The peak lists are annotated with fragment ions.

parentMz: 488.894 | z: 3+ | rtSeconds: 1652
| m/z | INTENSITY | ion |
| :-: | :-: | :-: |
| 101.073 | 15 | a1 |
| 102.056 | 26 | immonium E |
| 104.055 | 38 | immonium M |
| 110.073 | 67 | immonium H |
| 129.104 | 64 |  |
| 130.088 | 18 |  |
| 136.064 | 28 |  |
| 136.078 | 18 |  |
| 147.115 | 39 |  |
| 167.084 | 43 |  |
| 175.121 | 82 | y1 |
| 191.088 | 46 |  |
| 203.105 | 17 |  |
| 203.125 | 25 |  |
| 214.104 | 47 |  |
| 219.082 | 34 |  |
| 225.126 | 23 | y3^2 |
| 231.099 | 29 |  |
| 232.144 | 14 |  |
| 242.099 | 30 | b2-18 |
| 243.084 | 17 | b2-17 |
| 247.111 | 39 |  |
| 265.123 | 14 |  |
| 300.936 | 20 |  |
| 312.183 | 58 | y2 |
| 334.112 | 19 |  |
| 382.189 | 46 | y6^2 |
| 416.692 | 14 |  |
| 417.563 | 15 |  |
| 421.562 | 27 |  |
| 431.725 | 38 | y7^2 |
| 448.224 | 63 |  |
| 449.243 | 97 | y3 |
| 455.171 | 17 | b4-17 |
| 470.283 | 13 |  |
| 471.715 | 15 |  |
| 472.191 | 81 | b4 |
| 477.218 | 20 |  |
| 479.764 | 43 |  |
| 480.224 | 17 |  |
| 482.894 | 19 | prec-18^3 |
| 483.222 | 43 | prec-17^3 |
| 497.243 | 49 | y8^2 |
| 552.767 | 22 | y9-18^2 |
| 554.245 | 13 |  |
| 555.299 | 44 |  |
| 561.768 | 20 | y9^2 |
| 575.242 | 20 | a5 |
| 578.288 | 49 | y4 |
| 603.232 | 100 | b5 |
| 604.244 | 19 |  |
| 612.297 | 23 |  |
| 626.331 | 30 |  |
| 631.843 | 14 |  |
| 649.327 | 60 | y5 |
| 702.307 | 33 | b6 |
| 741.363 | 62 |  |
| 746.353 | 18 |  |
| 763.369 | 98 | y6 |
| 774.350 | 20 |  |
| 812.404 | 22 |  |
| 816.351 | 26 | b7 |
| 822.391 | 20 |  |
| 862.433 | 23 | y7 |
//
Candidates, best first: {"QMT(-h2o)EMVNAEHHR": "70%", "QMTE(-h2o)MVNAEHHR": "15%"}
Species: Carnobacterium maltaromaticum

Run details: Experimental condition: material: bacterial cells; medium: meat simulation medium; time: exponential growth phase. Cleavage enzyme: trypsin. Recorded with HCD fragmentation (instrument: Q Exactive HF-X).